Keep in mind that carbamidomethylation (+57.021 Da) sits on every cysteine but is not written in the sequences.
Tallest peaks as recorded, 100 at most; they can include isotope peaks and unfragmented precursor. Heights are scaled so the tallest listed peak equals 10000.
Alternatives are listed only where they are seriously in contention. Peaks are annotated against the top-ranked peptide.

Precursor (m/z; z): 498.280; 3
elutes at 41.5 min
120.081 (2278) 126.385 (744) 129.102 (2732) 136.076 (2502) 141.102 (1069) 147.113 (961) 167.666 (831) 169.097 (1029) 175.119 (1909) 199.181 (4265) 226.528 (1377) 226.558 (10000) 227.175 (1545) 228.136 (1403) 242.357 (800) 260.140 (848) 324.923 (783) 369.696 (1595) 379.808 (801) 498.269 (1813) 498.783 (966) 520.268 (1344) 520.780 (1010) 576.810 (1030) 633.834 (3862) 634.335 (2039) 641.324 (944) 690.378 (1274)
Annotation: 175.119 -> y1 | 520.268 -> y9^2 | 576.810 -> y10^2 | 633.834 -> y11^2 | 690.378 -> y12^2 | 227.175 -> b2 | 199.181 -> a2 | 634.335 -> y11^2+i
Best candidate: LLNIVNPDREPGR
Probability correct: 90%
Modifications: none
Molecular formula: C64H109N21O20
Calculated monoisotopic mass: 1491.8158 Da
Bond coverage: 5 of 12
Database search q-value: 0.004
Source protein: Phospho-2-dehydro-3-deoxyheptonate aldolase (FOMPIDRAFT_1036613, S8E8A3)
Location: 342-354
Neutral mass: 1491.818 Da
Order taken from the database: V5-G12

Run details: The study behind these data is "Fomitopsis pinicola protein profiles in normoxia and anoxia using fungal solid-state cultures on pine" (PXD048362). Sample species: Fomitopsis pinicola. The protease used was trypsin. Run on Orbitrap Exploris 480.